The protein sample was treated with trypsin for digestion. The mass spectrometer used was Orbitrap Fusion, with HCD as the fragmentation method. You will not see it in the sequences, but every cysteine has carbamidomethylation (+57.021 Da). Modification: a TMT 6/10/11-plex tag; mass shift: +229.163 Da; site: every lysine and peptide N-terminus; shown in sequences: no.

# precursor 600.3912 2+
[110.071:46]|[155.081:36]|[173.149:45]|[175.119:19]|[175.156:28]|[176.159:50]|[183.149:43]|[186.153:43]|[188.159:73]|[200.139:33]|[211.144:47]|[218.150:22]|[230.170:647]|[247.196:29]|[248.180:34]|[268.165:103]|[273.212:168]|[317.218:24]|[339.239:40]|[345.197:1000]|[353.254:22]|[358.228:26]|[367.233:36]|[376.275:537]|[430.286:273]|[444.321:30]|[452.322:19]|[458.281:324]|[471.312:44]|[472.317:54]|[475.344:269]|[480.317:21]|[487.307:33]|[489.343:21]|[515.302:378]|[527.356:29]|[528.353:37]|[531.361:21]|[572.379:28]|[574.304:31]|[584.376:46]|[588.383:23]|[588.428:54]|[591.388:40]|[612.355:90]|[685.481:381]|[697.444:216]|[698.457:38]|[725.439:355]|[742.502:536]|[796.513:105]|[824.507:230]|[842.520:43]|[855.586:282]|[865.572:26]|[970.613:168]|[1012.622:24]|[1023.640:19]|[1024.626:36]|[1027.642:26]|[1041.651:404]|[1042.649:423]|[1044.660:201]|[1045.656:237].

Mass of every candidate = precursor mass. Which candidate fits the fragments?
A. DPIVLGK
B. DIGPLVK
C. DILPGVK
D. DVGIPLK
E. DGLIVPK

DIGPLVK, option B. b and y ions with a match: 4 for A, 12 for B, 8 for C, 4 for D and 6 for E.

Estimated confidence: 99%
Interpreted peaks: 376.275 [y1 +K], 475.344 [y2 +V], 588.428 [y3 +L], 685.481 [y4 +P], 742.502 [y5 +G], 855.586 [y6 +I], 345.197 [b1 +D], 458.281 [b2 +I], 515.302 [b3 +G], 612.355 [b4 +P], 725.439 [b5 +L], 824.507 [b6 +V], 430.286 [a2], 487.307 [a3], 697.444 [a5], 796.513 [a6], 591.388 [precursor-H2O(2+)], 155.081 [internal-GP], 183.149 [internal-PL-CO], 211.144 [internal-PL], 268.165 [internal-IGP], 367.233 [internal-GPLV], 230.170 [cleaved tag]